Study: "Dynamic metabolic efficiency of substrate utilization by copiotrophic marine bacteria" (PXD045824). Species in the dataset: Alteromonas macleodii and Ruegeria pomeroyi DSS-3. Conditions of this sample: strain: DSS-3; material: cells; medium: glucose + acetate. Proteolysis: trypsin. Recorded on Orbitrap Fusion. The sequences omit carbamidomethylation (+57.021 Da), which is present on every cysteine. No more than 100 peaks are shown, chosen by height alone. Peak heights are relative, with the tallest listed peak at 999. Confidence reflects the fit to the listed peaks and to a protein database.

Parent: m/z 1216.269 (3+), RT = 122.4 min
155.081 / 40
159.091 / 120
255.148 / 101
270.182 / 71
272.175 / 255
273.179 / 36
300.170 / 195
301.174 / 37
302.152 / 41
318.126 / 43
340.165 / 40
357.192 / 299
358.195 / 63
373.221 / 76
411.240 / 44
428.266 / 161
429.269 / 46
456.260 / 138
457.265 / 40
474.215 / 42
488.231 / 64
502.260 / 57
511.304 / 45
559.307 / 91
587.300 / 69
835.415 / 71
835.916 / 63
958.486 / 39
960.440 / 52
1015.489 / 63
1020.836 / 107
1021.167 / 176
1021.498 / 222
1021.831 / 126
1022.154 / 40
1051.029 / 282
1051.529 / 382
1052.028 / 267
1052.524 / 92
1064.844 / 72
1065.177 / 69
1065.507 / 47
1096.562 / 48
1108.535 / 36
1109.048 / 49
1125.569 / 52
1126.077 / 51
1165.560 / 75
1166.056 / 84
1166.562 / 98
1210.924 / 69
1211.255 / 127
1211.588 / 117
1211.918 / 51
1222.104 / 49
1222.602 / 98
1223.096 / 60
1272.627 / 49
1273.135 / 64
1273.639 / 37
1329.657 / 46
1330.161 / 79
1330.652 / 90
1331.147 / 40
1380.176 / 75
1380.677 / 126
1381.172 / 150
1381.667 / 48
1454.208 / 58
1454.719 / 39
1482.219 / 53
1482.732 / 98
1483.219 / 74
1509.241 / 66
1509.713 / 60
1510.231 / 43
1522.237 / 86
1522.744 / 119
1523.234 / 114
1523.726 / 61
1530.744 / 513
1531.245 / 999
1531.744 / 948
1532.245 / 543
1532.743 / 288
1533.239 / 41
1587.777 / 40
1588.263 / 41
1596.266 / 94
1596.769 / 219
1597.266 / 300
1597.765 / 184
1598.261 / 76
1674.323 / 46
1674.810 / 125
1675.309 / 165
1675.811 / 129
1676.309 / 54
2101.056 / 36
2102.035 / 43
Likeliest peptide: WLGVMPGFTNTLNDGQFVGTCVRPGLTPEETPR
Confidence: confident, 99%
PTMs: only the fixed ones; Matched intensity: 74%; Bond coverage: 18 of 32; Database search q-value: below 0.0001; Protein's organism: Ruegeria pomeroyi; Order not shown by the fragments: W1-L2, G7-F8, G15-Q16, F17-V18, G19-R23, P24-E29, P32-R33
Fragment ions:
155.08: internal PG
159.09: imm(W)
255.15: y2-NH3+
270.18: internal LGV
272.18: y2+
273.18: y2+ M+1
300.17: b2+
301.17: b2+ M+1
302.15: internal PGF
357.19: b3+
358.20: b3+ M+1
373.22: y3+
428.27: a4+
429.27: a4+ M+1
456.26: b4+
457.27: b4+ M+1
502.26: y4+
559.31: a5+
587.30: b5+
835.42: y15++
835.92: y15++ M+1
958.49: y17++
1051.03: y19++
1051.53: y19++ M+1
1052.03: y19++ M+2
1052.52: y19++ M+3
1096.56: y10+
1108.54: y20++
1165.56: y21++
1166.06: y21++ M+1
1166.56: y21++ M+2
1222.10: y22++
1222.60: y22++ M+1
1223.10: y22++ M+2
1272.63: y23++
1273.14: y23++ M+1
1273.64: y23++ M+2
1329.66: y24++
1330.16: y24++ M+1
1330.65: y24++ M+2
1331.15: y24++ M+3
1380.18: y25++
1380.68: y25++ M+1
1381.17: y25++ M+2
1381.67: y25++ M+3
1482.22: y27++
1482.73: y27++ M+1
1522.24: y28-NH3++
1522.74: y28-NH3++ M+1
1523.23: y28-NH3++ M+2
1523.73: y28-NH3++ M+3
1530.74: y28++
1531.25: y28++ M+1
1531.74: y28++ M+2
1532.25: y28++ M+3
1596.27: y29++
1596.77: y29++ M+1
1597.27: y29++ M+2
1597.77: y29++ M+3
1674.32: y31++
2101.06: y19+